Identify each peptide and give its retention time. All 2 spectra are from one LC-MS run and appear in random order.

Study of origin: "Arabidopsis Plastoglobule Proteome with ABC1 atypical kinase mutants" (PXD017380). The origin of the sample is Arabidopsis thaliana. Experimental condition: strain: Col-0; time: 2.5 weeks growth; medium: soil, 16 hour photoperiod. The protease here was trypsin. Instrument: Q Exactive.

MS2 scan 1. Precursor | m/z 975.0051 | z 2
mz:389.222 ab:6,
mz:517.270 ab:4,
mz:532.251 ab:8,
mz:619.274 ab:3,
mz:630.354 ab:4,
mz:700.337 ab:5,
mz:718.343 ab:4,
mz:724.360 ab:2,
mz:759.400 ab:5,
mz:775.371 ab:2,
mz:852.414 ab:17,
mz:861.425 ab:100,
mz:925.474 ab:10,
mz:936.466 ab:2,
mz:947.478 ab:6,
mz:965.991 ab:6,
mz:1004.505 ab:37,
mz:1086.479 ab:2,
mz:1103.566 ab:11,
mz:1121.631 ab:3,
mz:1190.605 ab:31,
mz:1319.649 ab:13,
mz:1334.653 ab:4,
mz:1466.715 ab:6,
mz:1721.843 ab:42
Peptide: VKPGTFESVGSTELQNAGK [secure, 99%]
Peaks accounted for:
* 861.425 = y17^2
* 1721.843 = y17
* 1004.505 = y10
* 1190.605 = b12
* 852.414 = y17-H2O^2
* 1319.649 = b13
* 1103.566 = y11
* 925.474 = y18^2
* 947.478 = y9
* 1466.715 = y14
* 965.991 = parent-H2O^2
* 759.400 = b7
* 630.354 = b6
* 517.270 = y5
* 619.274 = int. PGTFES
* 775.371 = y15-H2O^2
Recorded at 30.4 min

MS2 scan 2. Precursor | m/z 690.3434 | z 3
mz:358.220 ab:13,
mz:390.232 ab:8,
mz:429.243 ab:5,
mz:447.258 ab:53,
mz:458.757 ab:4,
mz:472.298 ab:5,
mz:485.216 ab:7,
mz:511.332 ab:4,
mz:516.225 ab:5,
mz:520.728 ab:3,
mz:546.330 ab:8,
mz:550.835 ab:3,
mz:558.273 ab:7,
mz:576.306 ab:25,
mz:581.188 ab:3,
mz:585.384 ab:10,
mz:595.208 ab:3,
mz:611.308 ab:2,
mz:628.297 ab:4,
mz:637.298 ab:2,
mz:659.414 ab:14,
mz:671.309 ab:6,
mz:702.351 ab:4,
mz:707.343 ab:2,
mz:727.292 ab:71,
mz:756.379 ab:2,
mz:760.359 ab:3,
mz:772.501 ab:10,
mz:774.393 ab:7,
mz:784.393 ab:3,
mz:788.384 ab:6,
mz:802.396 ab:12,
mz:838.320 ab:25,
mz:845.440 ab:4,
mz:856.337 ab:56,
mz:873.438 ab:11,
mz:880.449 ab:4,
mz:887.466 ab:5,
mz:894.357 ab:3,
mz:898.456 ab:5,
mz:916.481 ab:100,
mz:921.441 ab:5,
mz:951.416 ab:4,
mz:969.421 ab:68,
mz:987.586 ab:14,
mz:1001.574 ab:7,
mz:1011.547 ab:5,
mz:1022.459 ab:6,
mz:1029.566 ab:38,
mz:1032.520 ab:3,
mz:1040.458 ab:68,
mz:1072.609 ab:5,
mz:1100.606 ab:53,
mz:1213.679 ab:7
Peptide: KVPFISEDIALEC[Trioxidation]EGKDK [probable, 90%]
Peaks accounted for:
* 916.481 = b8
* 727.292 = y6
* 969.421 = y8
* 1040.458 = y9
* 856.337 = y7
* 447.258 = y4
* 1100.606 = b10
* 1029.566 = b9
* 838.320 = y7-H2O
* 576.306 = y5
* 585.384 = b5
* 390.232 = y3
* 1001.574 = a9
* 485.216 = y8^2
* 1213.679 = b11
* 1022.459 = y9-H2O
* 921.441 = y16^2
* 1072.609 = a10
* 429.243 = y4-H2O
* 472.298 = b4
* 1011.547 = b9-H2O
* 898.456 = b8-H2O
* 951.416 = y8-H2O
* 520.728 = y9^2
Recorded at 34.9 min